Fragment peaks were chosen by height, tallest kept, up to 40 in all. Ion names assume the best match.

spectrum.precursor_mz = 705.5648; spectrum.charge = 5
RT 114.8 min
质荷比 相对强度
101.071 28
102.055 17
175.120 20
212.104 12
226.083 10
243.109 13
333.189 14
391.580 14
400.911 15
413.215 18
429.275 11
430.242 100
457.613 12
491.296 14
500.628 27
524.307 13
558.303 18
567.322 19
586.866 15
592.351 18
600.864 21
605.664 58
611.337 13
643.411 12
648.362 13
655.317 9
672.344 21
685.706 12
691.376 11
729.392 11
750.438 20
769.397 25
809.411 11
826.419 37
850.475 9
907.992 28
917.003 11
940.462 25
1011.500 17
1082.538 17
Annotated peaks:
mz,ion
175.120,y1
333.189,y3
430.242,y4
558.303,y5
672.344,y6
769.397,y7
826.419,y8
940.462,y9
1011.500,y10
1082.538,y11
648.362,b17^3
691.376,b18^3
729.392,b19^3
413.215,y4-NH3
655.317,y6-NH3
212.104,PN internal
243.109,NQ internal
101.071,Imm-Q
102.055,Imm-E
Suggested sequence: GPARPRPAPAIGEAEDK[+229.1629]ENQQAANGPNQPSAR
Probability: 0.90
Calculated monoisotopic mass: 3522.7879 Da
Mass error: -0.1 ppm
Explained intensity: 54%
Bonds covered: 13 of 31
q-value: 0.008
Measured neutral mass: 3522.788 Da
Order not fixed by the main ion series: G1-K17, S30-A31

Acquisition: Derived from Mus musculus. Conditions of this sample: strain: C3H/10T1/2; material: cell lysate; extract: 4xS1m aptamer RNA pulldown, RNase A eluate. Proteolysis was carried out with trypsin. For these measurements the instrument was LTQ Orbitrap Elite and fragmentation was done by HCD.